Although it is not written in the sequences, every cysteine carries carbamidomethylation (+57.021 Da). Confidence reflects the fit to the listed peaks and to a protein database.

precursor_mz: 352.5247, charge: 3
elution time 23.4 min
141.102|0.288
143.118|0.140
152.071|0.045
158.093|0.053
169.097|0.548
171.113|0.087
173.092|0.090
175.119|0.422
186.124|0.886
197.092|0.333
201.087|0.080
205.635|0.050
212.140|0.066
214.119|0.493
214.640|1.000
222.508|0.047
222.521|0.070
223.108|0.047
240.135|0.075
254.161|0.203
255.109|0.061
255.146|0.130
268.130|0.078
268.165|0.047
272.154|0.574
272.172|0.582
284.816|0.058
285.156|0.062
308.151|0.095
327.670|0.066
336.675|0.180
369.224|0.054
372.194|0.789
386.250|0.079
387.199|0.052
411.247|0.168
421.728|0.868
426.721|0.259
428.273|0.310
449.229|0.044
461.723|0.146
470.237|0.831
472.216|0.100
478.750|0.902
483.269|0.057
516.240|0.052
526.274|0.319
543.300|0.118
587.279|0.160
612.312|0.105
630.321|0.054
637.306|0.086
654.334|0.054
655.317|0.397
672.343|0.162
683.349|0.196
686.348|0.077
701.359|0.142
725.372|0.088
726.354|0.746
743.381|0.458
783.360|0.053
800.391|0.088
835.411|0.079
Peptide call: VNVAEDRPR
Match probability: 99%
Lower-ranked matches: n/a
Molecular formula: C43H74N16O15 | Monoisotopic mass: 1054.5520 Da | Precursor error: +0.3 ppm | Cleavages seen: 8 of 8 | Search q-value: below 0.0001 | Protein match: RRM domain-containing protein (KK1_011575, A0A151TE70) | Protein's organism: Cajanus cajan | Neutral mass: 1054.552 Da | Order not fixed by the main ion series: none
Annotated peaks: 143.118 [int(VA-CO)] | 158.093 [y1-NH3] | 171.113 [int(VA)] | 173.092 [int(AE-CO)] | 175.119 [y1] | 186.124 [a2] | 197.092 [b2-NH3] | 201.087 [int(AE)] | 214.119 [b2] | 214.640 [y3++] | 254.161 [y2-H2O] | 255.146 [y2-NH3] | 272.154 [y4++] | 272.172 [y2] | 285.156 [int(NVA)] | 327.670 [y5-H2O++] | 336.675 [y5++] | 372.194 [y6++] | 411.247 [y3-NH3] | 421.728 [y7++] | 428.273 [y3] | 470.237 [y8-NH3++] | 472.216 [int(AEDR)] | 478.750 [y8++] | 526.274 [y4-NH3] | 543.300 [y4] | 654.334 [y5-H2O] | 655.317 [y5-NH3] | 672.343 [y5] | 725.372 [y6-H2O] | 726.354 [y6-NH3] | 743.381 [y6]

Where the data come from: Sample species: Cajanus cajan. Conditions of this sample: material: leaf. The peptides result from digestion with trypsin. Instrument: Q Exactive HF.